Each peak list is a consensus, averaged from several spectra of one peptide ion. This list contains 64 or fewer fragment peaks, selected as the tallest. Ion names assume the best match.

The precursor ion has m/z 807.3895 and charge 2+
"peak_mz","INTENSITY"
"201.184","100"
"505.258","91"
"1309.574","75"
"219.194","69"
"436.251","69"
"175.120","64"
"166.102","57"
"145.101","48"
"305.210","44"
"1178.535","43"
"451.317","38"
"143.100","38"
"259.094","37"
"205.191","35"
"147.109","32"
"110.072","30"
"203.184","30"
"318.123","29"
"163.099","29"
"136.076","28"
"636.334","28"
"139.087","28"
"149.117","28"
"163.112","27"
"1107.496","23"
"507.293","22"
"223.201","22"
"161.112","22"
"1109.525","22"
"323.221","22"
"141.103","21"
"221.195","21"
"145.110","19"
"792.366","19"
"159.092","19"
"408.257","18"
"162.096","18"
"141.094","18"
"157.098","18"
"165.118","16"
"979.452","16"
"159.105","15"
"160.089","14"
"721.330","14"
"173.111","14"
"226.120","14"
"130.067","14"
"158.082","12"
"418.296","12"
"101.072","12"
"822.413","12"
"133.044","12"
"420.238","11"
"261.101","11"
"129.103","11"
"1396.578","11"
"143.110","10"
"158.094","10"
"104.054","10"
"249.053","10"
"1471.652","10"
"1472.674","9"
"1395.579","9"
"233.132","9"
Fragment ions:
175.120 y1
505.258 y4
721.330 y6
792.366 y7
1107.496 y9
1178.535 y10
436.251 b1
507.293 b2
636.334 b3
822.413 b4
1109.525 b7
158.094 y1-17
318.123 y2-17
408.257 a1
104.054 immonium M
133.044 immonium C(cam)
159.092 immonium W
305.210 cleaved tag
Candidate: (itraq8)-MAEWATDAVC(cam)R, 99%
Mods: an iTRAQ 8-plex tag on the N-terminus and carbamidomethylation on C10; Chemical formula: C61[13C]7H108N19[15N]O21S2; Calculated monoisotopic mass: 1612.7645 Da; Intensity explained: 32%; From protein: Anaerobic glycerol-3-phosphate dehydrogenase subunit A (glpA, P0A9C0); Order not shown by the fragments: T6-D7, A8-C10

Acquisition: The sample was taken from Escherichia coli. Fragmented using HCD.